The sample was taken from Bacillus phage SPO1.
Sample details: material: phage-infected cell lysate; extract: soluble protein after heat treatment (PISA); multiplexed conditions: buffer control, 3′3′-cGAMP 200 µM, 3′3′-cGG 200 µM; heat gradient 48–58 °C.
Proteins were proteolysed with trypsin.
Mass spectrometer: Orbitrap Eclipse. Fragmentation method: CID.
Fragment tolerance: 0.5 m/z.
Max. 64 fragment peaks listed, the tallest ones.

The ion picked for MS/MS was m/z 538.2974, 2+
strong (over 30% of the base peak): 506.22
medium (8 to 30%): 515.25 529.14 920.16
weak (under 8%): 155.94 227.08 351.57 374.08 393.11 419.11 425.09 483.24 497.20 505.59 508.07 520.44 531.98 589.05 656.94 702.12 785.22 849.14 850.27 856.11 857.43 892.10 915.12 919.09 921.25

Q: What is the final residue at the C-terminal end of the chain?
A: Histidine [H].

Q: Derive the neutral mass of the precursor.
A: (m/z − 1.00728) × 2 = 1074.580 Da.

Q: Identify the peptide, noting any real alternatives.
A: (tmtpro)-NIGIM(ox)AH - 0.99

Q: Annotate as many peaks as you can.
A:
155.94	y1
227.08	y2
374.08	y3
419.11	b1
589.05	b3
702.12	b4
849.14	b5
920.16	b6
515.25	b2-NH3
529.14	precursor-H2O++
850.27	b5 isotope
921.25	b6 isotope

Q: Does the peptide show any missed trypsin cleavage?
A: None were missed.